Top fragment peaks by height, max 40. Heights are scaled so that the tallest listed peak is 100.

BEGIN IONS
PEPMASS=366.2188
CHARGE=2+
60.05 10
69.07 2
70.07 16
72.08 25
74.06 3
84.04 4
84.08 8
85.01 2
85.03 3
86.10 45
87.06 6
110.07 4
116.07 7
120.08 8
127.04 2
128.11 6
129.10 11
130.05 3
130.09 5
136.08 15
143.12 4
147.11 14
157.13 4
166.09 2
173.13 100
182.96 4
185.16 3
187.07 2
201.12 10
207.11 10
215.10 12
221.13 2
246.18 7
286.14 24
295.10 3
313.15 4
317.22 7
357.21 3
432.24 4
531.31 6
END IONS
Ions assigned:
ion	m/z
a1	60.05
imm. V	72.08
imm. K-NH3	84.08
imm. L/I	86.10
y1-H2O	129.10
y1-NH3	130.09
y1	147.11
a2	173.13
DA internal	187.07
b2	201.12
VD internal	215.10
y2	246.18
VDA internal	286.14
y3	317.22
p-H2O++	357.21
y4	432.24
y5	531.31
Best candidate: SIVDAVK (99%)
Mods: none; Chemical formula: C32H58N8O11; Monoisotopic mass: 730.4225 Da; Mass error: +0.7 ppm; Bonds covered: 5 of 6; Neutral mass: 730.423 Da; Stretches of unproven order: S1-I2

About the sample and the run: Sample organism: Aspergillus niger. Experimental condition: extract: tryptic peptides. Protein cleavage by trypsin. Instrument used: Q Exactive.